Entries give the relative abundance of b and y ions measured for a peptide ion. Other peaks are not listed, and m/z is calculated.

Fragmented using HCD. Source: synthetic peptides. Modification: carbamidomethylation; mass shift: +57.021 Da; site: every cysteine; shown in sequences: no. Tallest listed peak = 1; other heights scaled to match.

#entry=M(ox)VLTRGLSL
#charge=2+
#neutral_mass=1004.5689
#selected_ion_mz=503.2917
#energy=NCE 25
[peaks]
132.102/0.14 [y1]
219.134/0.41 [y2]
247.111/0.51 [b2]
337.686/0.03 [b6++]
360.195/0.27 [b3]
380.240/0.21 [y7++]
394.228/0.13 [b7++]
437.744/0.38 [b8++]
461.243/0.03 [b4]
545.341/0.08 [y5]
617.344/0.05 [b5]
646.388/0.46 [y6]
674.365/0.05 [b6]
759.472/1.00 [y7]
787.449/0.33 [b7]
858.541/0.08 [y8]
874.482/0.10 [b8]
$$$$

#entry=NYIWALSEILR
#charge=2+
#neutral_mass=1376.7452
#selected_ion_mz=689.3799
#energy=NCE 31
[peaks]
175.119/0.08 [y1]
278.114/0.43 [b2]
288.203/0.03 [y2]
391.198/0.44 [b3]
494.285/0.03 [y8++]
530.330/0.06 [y4]
577.277/0.04 [b4]
617.362/0.18 [y5]
730.446/0.25 [y6]
801.483/0.43 [y7]
987.562/1.00 [y8]
1100.646/0.33 [y9]
$$$$

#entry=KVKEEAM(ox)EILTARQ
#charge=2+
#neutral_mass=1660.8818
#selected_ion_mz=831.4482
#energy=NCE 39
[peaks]
147.076/0.92 [y1]
228.171/0.92 [b2]
303.178/0.31 [y2]
356.266/0.15 [b3]
374.215/0.62 [y3]
475.262/0.85 [y4]
485.308/0.08 [b4]
588.346/1.00 [y5]
685.388/0.15 [b6]
701.430/1.00 [y6]
767.401/0.15 [y13++]
830.473/1.00 [y7]
977.508/0.15 [y8]
1048.546/0.23 [y9]
1177.588/0.15 [y10]
$$$$

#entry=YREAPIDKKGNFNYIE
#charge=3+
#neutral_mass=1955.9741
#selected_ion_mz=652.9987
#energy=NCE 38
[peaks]
148.060/0.41 [y1]
225.111/0.02 [b3++]
260.629/0.10 [b4++]
261.145/0.26 [y2]
309.156/0.43 [b5++]
320.172/0.09 [b2]
365.698/0.02 [b6++]
423.211/0.02 [b7++]
449.214/0.16 [b3]
520.251/1.00 [b4]
579.817/0.07 [b10++]
617.304/0.07 [b5]
636.838/0.11 [b11++]
710.373/0.18 [b12++]
719.372/0.03 [y12++]
730.388/0.25 [b6]
767.394/0.37 [b13++]
845.415/0.77 [b7]
848.926/0.17 [b14++]
973.510/0.16 [b8]
984.479/0.02 [y8]
1101.605/0.05 [b9]
1272.670/0.02 [b11]
$$$$

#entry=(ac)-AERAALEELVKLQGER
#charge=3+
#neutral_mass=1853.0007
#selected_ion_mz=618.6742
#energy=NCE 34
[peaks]
175.119/0.14 [y1]
361.183/0.18 [y3]
365.714/0.41 [y6++]
392.203/0.06 [b7++]
399.199/0.04 [b3]
415.248/0.13 [y7++]
470.236/0.04 [b4]
471.790/0.08 [y8++]
489.242/0.42 [y4]
513.267/0.04 [b9++]
536.311/0.07 [y9++]
541.273/0.13 [b5]
602.326/1.00 [y5]
654.357/0.28 [b6]
683.390/0.08 [b12++]
730.421/0.79 [y6]
783.400/0.40 [b7]
829.489/0.35 [y7]
912.442/0.74 [b8]
942.573/0.03 [y8]
1025.526/0.36 [b9]
1124.595/0.27 [b10]
$$$$

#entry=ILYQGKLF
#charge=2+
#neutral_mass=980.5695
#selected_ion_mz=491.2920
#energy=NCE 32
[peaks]
166.086/0.28 [y1]
227.175/0.94 [b2]
279.170/0.17 [y2]
378.208/0.16 [y6++]
390.239/0.06 [b3]
407.265/0.24 [y3]
434.750/0.02 [y7++]
464.287/0.83 [y4]
518.297/0.02 [b4]
575.319/0.48 [b5]
592.345/0.38 [y5]
703.414/0.27 [b6]
755.409/1.00 [y6]
816.498/0.07 [b7]
868.493/0.26 [y7]
$$$$

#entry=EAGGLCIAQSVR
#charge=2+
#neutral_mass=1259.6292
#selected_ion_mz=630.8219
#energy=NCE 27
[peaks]
175.119/0.16 [y1]
201.087/0.08 [b2]
258.108/0.02 [b3]
274.187/0.06 [y2]
315.130/0.08 [b4]
361.219/0.24 [y3]
417.219/0.11 [y7++]
428.214/0.08 [b5]
473.761/0.03 [y8++]
489.278/0.25 [y4]
502.271/0.02 [y9++]
530.782/0.07 [y10++]
560.315/0.79 [y5]
566.301/0.04 [y11++]
588.245/0.06 [b6]
673.399/0.50 [y6]
701.329/0.03 [b7]
772.366/0.02 [b8]
833.430/1.00 [y7]
946.514/0.15 [y8]
1003.535/0.10 [y9]
1060.557/0.21 [y10]
$$$$

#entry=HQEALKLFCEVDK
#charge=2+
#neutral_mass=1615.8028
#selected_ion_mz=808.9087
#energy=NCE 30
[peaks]
147.113/0.21 [y1]
262.140/0.41 [y2]
266.125/1.00 [b2]
361.208/0.15 [y3]
395.167/0.28 [b3]
466.204/0.24 [b4]
490.251/0.14 [y4]
579.289/0.36 [b5]
650.281/0.29 [y5]
676.350/0.07 [y11++]
678.342/0.15 [b11++]
707.383/0.14 [b6]
735.856/0.48 [b12++]
740.379/0.31 [y12++]
797.350/0.25 [y6]
820.468/0.08 [b7]
910.434/0.35 [y7]
967.536/0.14 [b8]
1038.529/0.27 [y8]
1151.613/0.18 [y9]
1222.650/0.28 [y10]
1256.609/0.12 [b10]
1351.693/0.69 [y11]
1355.678/0.11 [b11]
1479.751/0.09 [y12]
$$$$

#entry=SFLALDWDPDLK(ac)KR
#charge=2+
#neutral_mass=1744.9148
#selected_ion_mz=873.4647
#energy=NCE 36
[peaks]
175.119/0.09 [y1]
235.108/0.42 [b2]
303.214/0.03 [y2]
348.192/0.34 [b3]
419.229/0.11 [b4]
473.319/0.03 [y3]
532.313/0.02 [b5]
586.404/0.28 [y4]
607.812/0.01 [y9++]
701.430/0.02 [y5]
798.483/1.00 [y6]
913.510/0.11 [y7]
1099.589/0.15 [y8]
1214.616/0.17 [y9]
1327.700/0.09 [y10]
1398.738/0.06 [y11]
1511.822/0.02 [y12]
$$$$

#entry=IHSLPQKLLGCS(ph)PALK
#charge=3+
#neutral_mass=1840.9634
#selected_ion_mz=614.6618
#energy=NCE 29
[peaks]
147.113/0.30 [y1]
251.150/1.00 [b2]
260.197/0.13 [y2]
338.182/0.24 [b3]
402.740/0.15 [b7++]
428.287/0.56 [y4]
451.266/0.23 [b4]
459.282/0.28 [b8++]
463.214/0.05 [y8++]
583.804/0.07 [y10++]
676.378/0.18 [b6]
696.359/0.61 [y12++]
752.901/0.07 [y13++]
796.417/0.53 [y14++]
804.473/0.11 [b7]
812.337/0.58 [y7]
925.421/0.44 [y8]
1030.641/0.05 [b9]
1038.505/0.18 [y9]
1166.600/0.05 [y10]
$$$$